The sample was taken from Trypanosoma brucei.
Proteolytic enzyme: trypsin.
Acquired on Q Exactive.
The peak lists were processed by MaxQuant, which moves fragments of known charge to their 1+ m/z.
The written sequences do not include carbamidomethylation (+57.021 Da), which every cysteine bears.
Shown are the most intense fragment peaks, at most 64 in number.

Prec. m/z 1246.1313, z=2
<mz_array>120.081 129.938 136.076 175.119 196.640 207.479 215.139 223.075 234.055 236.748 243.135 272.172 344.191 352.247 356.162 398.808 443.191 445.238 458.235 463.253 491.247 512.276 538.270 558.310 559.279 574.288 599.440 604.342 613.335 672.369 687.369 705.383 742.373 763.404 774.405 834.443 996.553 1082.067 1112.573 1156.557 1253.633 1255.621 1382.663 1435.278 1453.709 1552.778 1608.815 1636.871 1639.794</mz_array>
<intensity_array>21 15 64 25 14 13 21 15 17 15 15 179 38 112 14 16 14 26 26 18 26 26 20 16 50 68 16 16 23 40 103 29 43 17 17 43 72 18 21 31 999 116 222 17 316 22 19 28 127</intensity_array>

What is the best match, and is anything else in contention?
FTLTELFSVAEPCPNILTGEPR [secure, 99%]

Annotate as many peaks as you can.
F immonium 120.081
y1 175.119
TL internal 215.139
EL internal 243.135
y2 272.172
b3-18 344.191
b4-18 445.238
y4 458.235
b4 463.253
TELF internal 491.247
y5 559.279
b5-18 574.288
y6 672.369
b6-18 687.369
b6 705.383
b7-18 834.443
y9 996.553
y10 1156.557
y11 1253.633
y12 1382.663
y13 1453.709
y14 1552.778
y15 1639.794

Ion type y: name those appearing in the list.
y1, y2, y4, y5, y6, y9, y10, y11, y12, y13, y14 and y15.

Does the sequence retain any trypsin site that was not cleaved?
It has none.